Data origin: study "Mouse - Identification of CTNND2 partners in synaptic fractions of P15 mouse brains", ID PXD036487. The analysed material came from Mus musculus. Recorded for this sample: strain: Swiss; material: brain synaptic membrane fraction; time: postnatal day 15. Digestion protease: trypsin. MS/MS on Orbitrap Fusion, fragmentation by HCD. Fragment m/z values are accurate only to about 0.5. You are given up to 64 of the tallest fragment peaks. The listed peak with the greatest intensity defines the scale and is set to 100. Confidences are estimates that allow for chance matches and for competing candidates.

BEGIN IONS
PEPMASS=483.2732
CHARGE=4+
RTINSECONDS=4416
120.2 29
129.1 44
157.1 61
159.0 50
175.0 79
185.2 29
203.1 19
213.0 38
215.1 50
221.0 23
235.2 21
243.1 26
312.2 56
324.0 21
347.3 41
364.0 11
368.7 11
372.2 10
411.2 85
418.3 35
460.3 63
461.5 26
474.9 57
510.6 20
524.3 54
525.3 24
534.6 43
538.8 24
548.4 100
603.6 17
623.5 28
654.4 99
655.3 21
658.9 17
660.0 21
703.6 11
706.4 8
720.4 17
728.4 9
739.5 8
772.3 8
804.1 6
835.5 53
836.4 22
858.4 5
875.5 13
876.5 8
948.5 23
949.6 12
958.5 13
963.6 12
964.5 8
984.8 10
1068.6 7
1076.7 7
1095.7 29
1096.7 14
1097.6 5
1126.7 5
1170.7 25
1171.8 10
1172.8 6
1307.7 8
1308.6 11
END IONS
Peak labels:
175.0,y1 +R
312.2,y2 +H
411.2,y3 +V
524.3,y4 +L
623.5,y5 +V
804.1,y13²⁺
324.0,b2 +HW
706.4,b5 +IRL
948.5,b7 +EI
474.9,b7²⁺
1307.7,b10 +FPD
654.4,b10²⁺
720.4,y6-H2O
157.1,y1-H2O or y2²⁺
418.3,y7²⁺ or b6²⁺
548.4,y9²⁺ or b8²⁺
835.5,y7 or b6
1095.7,y9 or b8
120.2,imm(F)
159.0,imm(W)
525.3,y4+i
949.6,b7+i
Candidates:
  HWIRLEIFPDVLVHR (99%)
Monoisotopic mass: 1929.0737 Da
Mass error: -5.2 ppm
Bonds covered: 8 of 14
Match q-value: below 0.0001
Neutral mass: 1929.064 Da
Residues the ladder does not order: H1-W2, I3-L5, E6-I7, F8-D10